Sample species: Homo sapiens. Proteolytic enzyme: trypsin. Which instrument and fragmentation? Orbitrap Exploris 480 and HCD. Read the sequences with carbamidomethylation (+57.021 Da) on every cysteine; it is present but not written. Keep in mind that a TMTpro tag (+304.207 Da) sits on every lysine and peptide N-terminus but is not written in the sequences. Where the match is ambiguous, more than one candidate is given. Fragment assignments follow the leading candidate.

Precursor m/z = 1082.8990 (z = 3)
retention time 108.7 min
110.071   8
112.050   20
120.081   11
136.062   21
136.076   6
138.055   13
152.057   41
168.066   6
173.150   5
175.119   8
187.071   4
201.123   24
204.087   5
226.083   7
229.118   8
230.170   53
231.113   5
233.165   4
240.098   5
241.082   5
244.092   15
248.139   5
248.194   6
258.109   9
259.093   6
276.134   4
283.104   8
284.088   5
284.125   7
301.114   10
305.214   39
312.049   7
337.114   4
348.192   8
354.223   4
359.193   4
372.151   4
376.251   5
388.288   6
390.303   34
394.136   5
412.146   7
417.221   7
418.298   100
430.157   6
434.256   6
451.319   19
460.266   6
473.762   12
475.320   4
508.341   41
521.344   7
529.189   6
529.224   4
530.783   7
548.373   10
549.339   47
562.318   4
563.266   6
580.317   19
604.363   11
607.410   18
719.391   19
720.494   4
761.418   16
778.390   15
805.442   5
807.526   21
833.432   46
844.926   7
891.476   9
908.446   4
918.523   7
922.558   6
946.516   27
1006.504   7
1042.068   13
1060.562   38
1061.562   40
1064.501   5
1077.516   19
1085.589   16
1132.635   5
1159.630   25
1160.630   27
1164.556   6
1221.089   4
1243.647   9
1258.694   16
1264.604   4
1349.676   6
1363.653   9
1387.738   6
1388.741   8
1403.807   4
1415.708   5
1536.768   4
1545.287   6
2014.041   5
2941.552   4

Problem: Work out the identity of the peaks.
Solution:
y1 +K	451.319
y2 +G	508.341
y3 +V	607.410
y4 +L	720.494
y5 +S	807.526
y6 +D	922.558
y11	1403.807
y17^2	1042.068
y18^2 +S	1085.589
y21^2 +SND	1243.647
y23^2 +PD	1349.676
b1 +I	418.298
b2 +M	549.339
b4 +PD	761.418
b7 +SND	1077.516
b8 +S	1164.556
a1	390.303
a2	521.344
EPG internal	284.125
PDSND internal	529.189
whole tag	305.214

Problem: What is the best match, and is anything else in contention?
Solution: IMPDSNDSPPAEREPGEVVDSLVGK
Assignment confidence: secure

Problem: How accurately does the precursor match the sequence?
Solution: The theoretical m/z is 1082.8984, which gives an error of +0.5 ppm.